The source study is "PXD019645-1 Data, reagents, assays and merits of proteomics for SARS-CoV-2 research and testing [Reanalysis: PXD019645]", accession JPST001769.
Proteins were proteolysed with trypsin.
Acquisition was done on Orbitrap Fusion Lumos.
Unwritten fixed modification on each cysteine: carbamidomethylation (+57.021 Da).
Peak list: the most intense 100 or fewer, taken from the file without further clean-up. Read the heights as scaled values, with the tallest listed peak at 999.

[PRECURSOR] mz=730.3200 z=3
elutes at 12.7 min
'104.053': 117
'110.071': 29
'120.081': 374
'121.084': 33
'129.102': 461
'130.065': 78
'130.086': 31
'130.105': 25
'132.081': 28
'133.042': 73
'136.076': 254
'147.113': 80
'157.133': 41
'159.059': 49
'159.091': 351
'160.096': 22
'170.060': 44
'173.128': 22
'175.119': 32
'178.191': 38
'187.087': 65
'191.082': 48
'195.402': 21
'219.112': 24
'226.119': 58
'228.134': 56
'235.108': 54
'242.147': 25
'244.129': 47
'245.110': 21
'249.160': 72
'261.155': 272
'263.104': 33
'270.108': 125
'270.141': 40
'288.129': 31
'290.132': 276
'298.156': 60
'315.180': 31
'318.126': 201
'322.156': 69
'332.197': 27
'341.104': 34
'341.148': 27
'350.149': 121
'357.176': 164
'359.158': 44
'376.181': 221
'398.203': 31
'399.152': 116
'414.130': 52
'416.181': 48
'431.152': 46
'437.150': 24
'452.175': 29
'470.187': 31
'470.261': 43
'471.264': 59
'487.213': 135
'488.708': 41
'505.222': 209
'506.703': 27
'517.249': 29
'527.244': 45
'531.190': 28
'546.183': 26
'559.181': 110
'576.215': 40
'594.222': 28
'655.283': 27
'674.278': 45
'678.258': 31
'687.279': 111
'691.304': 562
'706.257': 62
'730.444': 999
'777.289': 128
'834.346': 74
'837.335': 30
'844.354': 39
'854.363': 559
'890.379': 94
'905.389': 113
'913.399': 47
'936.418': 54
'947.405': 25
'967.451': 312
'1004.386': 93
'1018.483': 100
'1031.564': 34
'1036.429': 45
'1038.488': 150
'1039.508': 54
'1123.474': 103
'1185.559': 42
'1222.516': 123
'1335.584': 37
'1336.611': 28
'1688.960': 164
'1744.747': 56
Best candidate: MWKPGDECFALYWEDNK
Estimated confidence: 0.99
Chemical formula: C100H137N23O29S2 | Matched intensity: 61% | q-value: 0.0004
Assignments:
104.053  immonium M
120.081  immonium F
121.084  immonium F+i
129.102  y1-H2O
130.086  y1-NH3
130.105  y1-H2O+i
133.042  immonium C(cam)
136.076  immonium Y
147.113  y1
159.091  immonium W
160.096  immonium W+i
219.112  FA internal
244.129  y2-NH3
261.155  y2
270.108  PGD internal
290.132  a2
315.180  WK internal
318.126  b2
322.156  YW-CO internal
332.197  FAL internal
350.149  YW internal
359.158  y3-NH3
376.181  y3
398.203  KPGD internal
399.152  PGDE internal
431.152  WED internal
437.150  ECF internal
487.213  y4-H2O
505.222  y4
559.181  PGDEC internal
594.222  YWED internal
674.278  y5-NH3
691.304  y5
834.346  b13-NH3²⁺
837.335  y6-NH3
844.354  b7
854.363  y6
936.418  y15²⁺
967.451  y7
1004.386  b8
1038.488  y8
1185.559  y9
1222.516  b10
1335.584  b11